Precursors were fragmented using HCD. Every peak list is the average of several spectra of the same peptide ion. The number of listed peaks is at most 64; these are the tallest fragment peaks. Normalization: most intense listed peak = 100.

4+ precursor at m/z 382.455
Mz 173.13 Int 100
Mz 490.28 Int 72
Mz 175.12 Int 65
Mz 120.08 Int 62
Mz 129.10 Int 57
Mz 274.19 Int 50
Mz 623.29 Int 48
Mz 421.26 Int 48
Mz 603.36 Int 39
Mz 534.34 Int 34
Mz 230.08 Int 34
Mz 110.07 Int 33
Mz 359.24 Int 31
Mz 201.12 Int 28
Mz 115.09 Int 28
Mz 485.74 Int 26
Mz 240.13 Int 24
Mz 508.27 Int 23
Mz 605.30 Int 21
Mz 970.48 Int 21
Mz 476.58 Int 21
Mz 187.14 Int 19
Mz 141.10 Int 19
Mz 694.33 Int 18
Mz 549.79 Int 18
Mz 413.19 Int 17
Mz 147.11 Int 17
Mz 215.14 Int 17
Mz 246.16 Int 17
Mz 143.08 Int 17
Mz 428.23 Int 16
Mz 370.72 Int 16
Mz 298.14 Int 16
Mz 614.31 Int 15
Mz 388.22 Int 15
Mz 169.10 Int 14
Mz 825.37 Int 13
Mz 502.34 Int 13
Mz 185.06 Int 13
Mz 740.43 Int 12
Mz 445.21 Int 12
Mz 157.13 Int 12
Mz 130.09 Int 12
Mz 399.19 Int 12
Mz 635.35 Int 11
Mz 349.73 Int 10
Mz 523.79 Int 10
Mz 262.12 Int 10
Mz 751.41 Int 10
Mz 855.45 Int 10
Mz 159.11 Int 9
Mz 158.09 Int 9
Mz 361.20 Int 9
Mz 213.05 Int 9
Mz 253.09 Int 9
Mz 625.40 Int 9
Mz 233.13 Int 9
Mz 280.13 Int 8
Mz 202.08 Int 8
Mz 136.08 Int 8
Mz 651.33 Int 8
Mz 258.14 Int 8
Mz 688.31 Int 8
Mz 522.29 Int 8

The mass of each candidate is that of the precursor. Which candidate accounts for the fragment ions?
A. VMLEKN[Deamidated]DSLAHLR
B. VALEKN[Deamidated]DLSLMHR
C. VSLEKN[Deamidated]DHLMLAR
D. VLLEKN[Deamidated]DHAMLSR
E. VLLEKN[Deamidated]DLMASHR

Best fit: C
Per candidate, the matched b and y ions number 2 for A, 2 for B, 14 for C, 2 for D and 2 for E.

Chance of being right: 99%
Fragment annotation: Imm-H 110.07, y1-NH3 158.09, a2 159.11, b2-H2O 169.10, y1 175.12, y2 246.16, y3 359.24, y6²⁺ 370.72, y7²⁺ 428.23, y12³⁺ 476.58, y8²⁺ 485.74, y4 490.28, y9²⁺ 549.79, y5 603.36, y10-H2O²⁺ 605.30, y10²⁺ 614.31, y6 740.43, y7 855.45, y8 970.48